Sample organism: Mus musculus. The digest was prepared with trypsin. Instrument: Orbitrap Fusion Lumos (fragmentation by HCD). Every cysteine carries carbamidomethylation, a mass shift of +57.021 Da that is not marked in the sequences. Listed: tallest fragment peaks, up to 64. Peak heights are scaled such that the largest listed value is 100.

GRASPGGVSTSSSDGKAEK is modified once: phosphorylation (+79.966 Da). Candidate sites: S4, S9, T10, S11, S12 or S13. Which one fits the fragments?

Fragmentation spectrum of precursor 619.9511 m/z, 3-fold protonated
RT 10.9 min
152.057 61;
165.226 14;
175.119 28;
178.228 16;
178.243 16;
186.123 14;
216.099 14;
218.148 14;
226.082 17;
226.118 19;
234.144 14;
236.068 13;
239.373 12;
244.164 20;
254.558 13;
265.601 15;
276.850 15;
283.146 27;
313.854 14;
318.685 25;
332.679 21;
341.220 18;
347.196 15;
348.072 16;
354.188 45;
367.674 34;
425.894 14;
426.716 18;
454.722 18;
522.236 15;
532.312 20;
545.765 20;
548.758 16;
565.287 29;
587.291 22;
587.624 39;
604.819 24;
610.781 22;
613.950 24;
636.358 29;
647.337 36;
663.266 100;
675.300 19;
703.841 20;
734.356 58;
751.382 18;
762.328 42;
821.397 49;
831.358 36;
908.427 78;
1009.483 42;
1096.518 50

Site: S4. Peptide: GRAS(ph)PGGVSTSSSDGKAEK. Judged by b7 at 663.266, b8 at 762.328 and y11 at 1096.518, the fit is to S4 and not to S9. b7 at 663.266, y10 at 1009.483 and y11 at 1096.518: consistent with S4, not with T10. Looking at b7 at 663.266, y9 at 908.427 and y11 at 1096.518, the match is with S4, not with S11.

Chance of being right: 99%
What each peak is: {"186.123": "internal GK", "283.146": "b7-H3PO4++", "332.679": "b8-H3PO4++", "347.196": "y3", "354.188": "b4-H3PO4", "426.716": "b10-H3PO4++", "454.722": "y9++", "532.312": "y5", "548.758": "y11++", "565.287": "b7-H3PO4", "587.291": "precursor-H3PO4+++", "587.624": "precursor-H3PO4+++ isotope", "613.950": "precursor-H2O+++", "647.337": "y6", "663.266": "b7", "703.841": "y15++", "734.356": "y7", "751.382": "b9-H3PO4", "762.328": "b8", "821.397": "y8", "831.358": "b9-H2O", "908.427": "y9", "1009.483": "y10", "1096.518": "y11"}